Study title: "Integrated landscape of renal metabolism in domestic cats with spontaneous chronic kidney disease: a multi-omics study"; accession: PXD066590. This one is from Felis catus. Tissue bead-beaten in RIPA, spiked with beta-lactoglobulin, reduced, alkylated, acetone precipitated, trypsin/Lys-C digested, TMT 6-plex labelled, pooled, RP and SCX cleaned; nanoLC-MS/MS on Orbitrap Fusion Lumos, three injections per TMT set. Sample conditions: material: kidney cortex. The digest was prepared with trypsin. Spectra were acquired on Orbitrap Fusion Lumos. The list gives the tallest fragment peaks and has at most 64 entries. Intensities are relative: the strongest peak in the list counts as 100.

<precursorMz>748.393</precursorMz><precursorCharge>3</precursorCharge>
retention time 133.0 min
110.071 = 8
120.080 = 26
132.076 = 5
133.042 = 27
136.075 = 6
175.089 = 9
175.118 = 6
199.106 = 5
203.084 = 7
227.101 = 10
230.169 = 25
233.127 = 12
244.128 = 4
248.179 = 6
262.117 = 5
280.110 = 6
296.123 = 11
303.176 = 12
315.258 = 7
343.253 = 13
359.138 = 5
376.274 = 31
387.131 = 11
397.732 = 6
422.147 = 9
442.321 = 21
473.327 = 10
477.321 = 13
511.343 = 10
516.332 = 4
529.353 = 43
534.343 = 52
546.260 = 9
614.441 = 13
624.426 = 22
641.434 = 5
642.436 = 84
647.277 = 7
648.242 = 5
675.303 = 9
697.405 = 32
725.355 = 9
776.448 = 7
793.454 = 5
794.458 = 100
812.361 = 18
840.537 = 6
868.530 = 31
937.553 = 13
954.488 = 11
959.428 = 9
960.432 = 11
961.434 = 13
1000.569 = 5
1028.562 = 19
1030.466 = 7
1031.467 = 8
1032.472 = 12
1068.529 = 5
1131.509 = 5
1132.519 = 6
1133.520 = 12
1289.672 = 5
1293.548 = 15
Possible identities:
#1 (tmt)-IVSLPEC(cam)FNC(cam)PYGTK(tmt) (confidence 99%)
Modified residues: a TMT 6/10/11-plex tag on the N-terminus, carbamidomethylation on C7, carbamidomethylation on C10 and a TMT 6/10/11-plex tag on K15
Molecular formula: C95[13C]8H161N21[15N]2O28S2
Share of listed intensity explained: 71%
Bonds covered: 13 of 14
Source protein: Omega-amidase NIT2 (NIT2, A0ABI7X7W6)
Protein positions: 45-59
Species: Felis catus
Observed mass: 2242.157 Da
Residues the ladder does not order: P5-E6
Fragment matches:
m/z 120.080: imm F
m/z 133.042: imm C(cam)
m/z 136.075: imm Y
m/z 199.106: int PE-CO
m/z 227.101: int PE
m/z 230.169: whole tag
m/z 262.117: int FN
m/z 315.258: a1
m/z 343.253: b1
m/z 376.274: y1
m/z 387.131: int PEC(cam)
m/z 397.732: y5++
m/z 422.147: int C(cam)FN
m/z 442.321: b2
m/z 477.321: y2
m/z 511.343: b3-H2O
m/z 516.332: y3-H2O
m/z 529.353: b3
m/z 534.343: y3
m/z 614.441: a4
m/z 624.426: b4-H2O
m/z 642.436: b4
m/z 648.242: int PEC(cam)FN
m/z 697.405: y4
m/z 776.448: y5-H2O
m/z 794.458: y5
m/z 840.537: a6
m/z 868.530: b6
m/z 954.488: y6
m/z 1000.569: a7
m/z 1028.562: b7
m/z 1068.529: y7
m/z 1289.672: b9